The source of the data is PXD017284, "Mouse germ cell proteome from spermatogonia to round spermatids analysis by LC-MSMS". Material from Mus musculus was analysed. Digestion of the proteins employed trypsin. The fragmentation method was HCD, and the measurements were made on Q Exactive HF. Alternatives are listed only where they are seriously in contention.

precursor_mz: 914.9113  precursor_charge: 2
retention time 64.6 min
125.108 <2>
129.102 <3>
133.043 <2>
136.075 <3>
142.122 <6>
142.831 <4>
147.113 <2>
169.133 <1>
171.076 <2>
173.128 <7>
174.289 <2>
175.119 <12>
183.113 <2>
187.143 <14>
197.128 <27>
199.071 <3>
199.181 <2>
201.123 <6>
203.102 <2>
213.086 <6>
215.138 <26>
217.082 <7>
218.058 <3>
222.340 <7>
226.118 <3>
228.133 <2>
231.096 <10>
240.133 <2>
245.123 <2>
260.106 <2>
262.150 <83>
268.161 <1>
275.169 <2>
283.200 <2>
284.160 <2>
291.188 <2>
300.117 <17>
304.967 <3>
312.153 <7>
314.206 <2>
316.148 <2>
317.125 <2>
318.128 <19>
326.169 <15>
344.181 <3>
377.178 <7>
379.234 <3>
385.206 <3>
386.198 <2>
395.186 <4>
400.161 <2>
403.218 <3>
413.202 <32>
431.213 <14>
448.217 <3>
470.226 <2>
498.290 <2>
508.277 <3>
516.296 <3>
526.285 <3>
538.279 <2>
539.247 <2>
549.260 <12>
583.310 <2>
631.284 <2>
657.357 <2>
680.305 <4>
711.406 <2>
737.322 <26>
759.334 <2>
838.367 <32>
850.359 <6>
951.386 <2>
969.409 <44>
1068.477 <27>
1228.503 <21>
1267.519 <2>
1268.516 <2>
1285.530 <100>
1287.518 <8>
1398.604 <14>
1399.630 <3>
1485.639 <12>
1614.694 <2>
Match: ITESIGC[+57.0215]VMTGMTADSR
Estimated probability: 99%
Runners-up: none in contention
Modified residues: carbamidomethylation on C7
Chemical formula: C72H125N21O28S3
Precursor error: -4.6 ppm
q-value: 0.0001
Protein: Proteasome subunit alpha type-6 (Psma6, Q9QUM9)
Measured neutral mass: 1827.808 Da
Order taken from the database: I1-T2
Interpreted peaks:
175.119  y1
262.150  y2
377.178  y3
448.217  y4
549.260  y5
680.305  y6
737.322  y7
838.367  y8
969.409  y9
1068.477  y10
1228.503  y11
1285.530  y12
1398.604  y13
1485.639  y14
1614.694  y15
215.138  b2
344.181  b3
431.213  b4
245.123  y2-17
951.386  y9-18
1267.519  y12-18
1268.516  y12-17
197.128  b2-18
326.169  b3-18
413.202  b4-18
526.285  b5-18
583.310  b6-18
187.143  a2
403.218  a4
173.128  SI-28 internal
183.113  SI-18 internal
199.071  ES-18 internal
201.123  SI internal
203.102  TE-28 internal
213.086  TE-18 internal
217.082  ES internal
218.058  GC[+57.0215] internal
231.096  TE internal
260.106  C[+57.0215]V internal
300.117  TES-18 internal
317.125  GC[+57.0215]V internal
318.128  TES internal
133.043  Imm-C(cam)